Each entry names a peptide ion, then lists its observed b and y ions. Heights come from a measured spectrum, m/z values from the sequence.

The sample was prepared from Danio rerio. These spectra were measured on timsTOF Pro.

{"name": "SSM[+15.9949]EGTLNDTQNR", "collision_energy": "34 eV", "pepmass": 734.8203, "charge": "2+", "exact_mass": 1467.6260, "mz": [289.162, 322.107, 417.220, 451.149, 508.171, 518.268, 609.218, 633.295, 722.303, 747.338, 836.345, 860.422, 951.372, 961.470, 1018.491, 1147.534, 1294.569], "height": [26, 88, 53, 46, 43, 100, 35, 31, 21, 42, 38, 47, 9, 43, 48, 49, 10], "annotation": ["y2", "b3", "y3", "b4", "b5", "y4", "b6", "y5", "b7", "y6", "b8", "y7", "b9", "y8", "y9", "y10", "y11"]}

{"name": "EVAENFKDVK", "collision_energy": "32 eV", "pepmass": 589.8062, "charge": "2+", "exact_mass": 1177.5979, "mz": [229.118, 246.181, 300.155, 361.208, 429.198, 489.303, 543.241, 636.372, 690.309, 750.414, 879.457, 933.431, 950.494, 1032.500, 1049.563], "height": [12, 25, 14, 23, 22, 29, 13, 39, 34, 37, 42, 12, 100, 15, 17], "annotation": ["b2", "y2", "b3", "y3", "b4", "y4", "b5", "y5", "b6", "y6", "y7", "b8", "y8", "b9", "y9"]}

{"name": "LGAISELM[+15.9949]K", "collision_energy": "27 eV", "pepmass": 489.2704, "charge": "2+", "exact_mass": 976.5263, "mz": [242.150, 294.148, 355.234, 407.232, 442.266, 536.275, 571.309, 623.307, 684.393, 736.391, 807.428, 864.450], "height": [16, 22, 2, 13, 4, 27, 13, 100, 3, 30, 21, 45], "annotation": ["b3", "y2", "b4", "y3", "b5", "y4", "b6", "y5", "b7", "y6", "y7", "y8"]}

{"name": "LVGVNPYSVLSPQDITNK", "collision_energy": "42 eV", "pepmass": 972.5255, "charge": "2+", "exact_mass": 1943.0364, "mz": [270.181, 362.203, 369.250, 475.287, 483.293, 580.345, 590.314, 718.373, 743.409, 815.426, 830.441, 902.458, 929.509, 1015.542, 1042.593, 1114.610, 1129.625, 1201.642, 1364.706, 1461.758, 1575.801], "height": [100, 47, 94, 10, 52, 22, 26, 35, 44, 55, 54, 46, 13, 26, 53, 25, 15, 11, 24, 24, 24], "annotation": ["b3", "y3", "b4", "y4", "b5", "b6", "y5", "y6", "b7", "y7", "b8", "y8", "b9", "y9", "b10", "y10", "b11", "y11", "y12", "y13", "y14"]}